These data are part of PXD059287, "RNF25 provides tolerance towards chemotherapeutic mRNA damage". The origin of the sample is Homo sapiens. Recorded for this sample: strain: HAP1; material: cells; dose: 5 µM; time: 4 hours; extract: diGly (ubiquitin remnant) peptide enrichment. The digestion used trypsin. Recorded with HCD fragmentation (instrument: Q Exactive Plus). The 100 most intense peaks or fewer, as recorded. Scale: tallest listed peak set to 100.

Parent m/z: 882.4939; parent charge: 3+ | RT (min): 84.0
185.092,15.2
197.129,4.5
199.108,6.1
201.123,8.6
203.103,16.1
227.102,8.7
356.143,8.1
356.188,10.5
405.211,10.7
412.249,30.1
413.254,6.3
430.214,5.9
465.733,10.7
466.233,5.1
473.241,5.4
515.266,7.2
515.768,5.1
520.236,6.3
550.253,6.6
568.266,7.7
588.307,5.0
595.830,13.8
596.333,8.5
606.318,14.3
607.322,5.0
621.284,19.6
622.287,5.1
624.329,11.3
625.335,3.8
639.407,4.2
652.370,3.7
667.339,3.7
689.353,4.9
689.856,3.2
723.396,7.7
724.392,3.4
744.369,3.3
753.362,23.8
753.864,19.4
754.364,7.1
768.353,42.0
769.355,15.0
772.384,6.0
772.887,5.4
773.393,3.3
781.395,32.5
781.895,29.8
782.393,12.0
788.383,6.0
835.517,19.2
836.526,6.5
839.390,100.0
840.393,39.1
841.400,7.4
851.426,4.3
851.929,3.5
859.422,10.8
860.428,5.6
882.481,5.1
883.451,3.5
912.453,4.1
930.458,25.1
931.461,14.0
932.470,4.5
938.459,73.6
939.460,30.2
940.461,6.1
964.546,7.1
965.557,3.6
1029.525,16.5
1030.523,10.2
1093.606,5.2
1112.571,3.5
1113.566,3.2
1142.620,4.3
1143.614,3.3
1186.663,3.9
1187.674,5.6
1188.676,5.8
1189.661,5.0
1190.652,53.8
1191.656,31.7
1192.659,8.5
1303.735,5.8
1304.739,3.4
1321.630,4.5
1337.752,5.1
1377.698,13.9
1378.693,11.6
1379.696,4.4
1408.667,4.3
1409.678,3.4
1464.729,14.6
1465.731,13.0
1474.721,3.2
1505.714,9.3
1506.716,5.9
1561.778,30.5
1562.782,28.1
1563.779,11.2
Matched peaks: 835.52 y8, 964.55 y9, 1093.61 y10, 1190.65 y11, 595.83 y11(2+), 1303.74 y12, 652.37 y12(2+), 201.12 b2, 1112.57 b11-H2O, 596.33 y11(2+) iso1, 836.53 y8 iso1, 965.56 y9 iso1, 1113.57 b11-H2O iso1, 1191.66 y11 iso1, 1192.66 y11 iso2, 1304.74 y12 iso1
Best hit: TVPVFESVEAAVLLPEEPVSQLGVK[Label:13C(6)15N(2)] [90%]
Theoretical neutral mass: 2644.4455 Da
Error: +5.4 ppm
Protein match: Transducin beta-like protein 3 (TBL3, Q12788)
Location: 232-256
Taxon: Homo sapiens
Precursor neutral mass: 2644.460 Da
Order not fixed by the main ion series: T1-V2, P3-L13, P18-K25